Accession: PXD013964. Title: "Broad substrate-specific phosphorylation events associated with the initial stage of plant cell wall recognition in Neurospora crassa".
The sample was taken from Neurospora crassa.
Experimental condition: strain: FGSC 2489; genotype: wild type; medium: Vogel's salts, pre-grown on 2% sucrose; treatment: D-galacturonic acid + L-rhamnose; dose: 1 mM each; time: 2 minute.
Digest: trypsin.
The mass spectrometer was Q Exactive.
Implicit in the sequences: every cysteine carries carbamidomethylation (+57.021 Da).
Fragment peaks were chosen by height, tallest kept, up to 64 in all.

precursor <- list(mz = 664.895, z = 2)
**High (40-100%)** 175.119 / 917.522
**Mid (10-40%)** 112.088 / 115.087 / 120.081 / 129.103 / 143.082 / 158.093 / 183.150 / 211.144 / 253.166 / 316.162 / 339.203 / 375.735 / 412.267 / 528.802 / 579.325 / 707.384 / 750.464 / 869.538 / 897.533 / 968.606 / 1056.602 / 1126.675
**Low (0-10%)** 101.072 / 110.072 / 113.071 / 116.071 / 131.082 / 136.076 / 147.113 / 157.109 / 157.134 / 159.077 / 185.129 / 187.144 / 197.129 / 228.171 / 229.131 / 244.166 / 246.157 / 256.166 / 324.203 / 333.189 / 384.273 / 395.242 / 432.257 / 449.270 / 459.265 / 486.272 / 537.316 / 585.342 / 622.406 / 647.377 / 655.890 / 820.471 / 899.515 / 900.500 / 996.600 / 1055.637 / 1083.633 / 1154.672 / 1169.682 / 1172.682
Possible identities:
#1 AALRPLQFVSAR - 99%
Modifications: none
Formula: C60H101N19O15
Matched intensity: 86%
Backbone bonds with an ion: 10 of 11
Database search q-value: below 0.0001
Protein: Small ribosomal subunit protein eS7 (crp-15, O43105)
Precursor neutral mass: 1327.775 Da
Marked peaks:
101.072	immonium Q
112.088	immonium R-NH3
115.087	a2
120.081	immonium F
131.082	SA-CO internal
143.082	b2
157.109	y1-H2O
157.134	AL-CO internal
158.093	y1-NH3
159.077	SA internal
175.119	y1
183.150	PL-CO internal
185.129	AL internal
211.144	PL internal
228.171	a3
229.131	y2-NH3
246.157	y2
256.166	b3
316.162	y3-NH3
333.189	y3
339.203	PLQ internal
375.735	b7 2+
384.273	a4
395.242	b4-NH3
412.267	b4
432.257	y4
449.270	b8 2+
459.265	y8 2+
486.272	PLQF internal
528.802	y9-NH3 2+
537.316	y9 2+
579.325	y5
585.342	y10-NH3 2+
622.406	b6
655.890	p-H2O 2+
707.384	y6
750.464	b7
820.471	y7
869.538	a8
897.533	b8
899.515	y8-H2O
900.500	y8-NH3
917.522	y8
968.606	a9
996.600	b9
1055.637	a10
1056.602	y9-NH3
1083.633	b10
1126.675	a11
1154.672	b11
1169.682	y10-NH3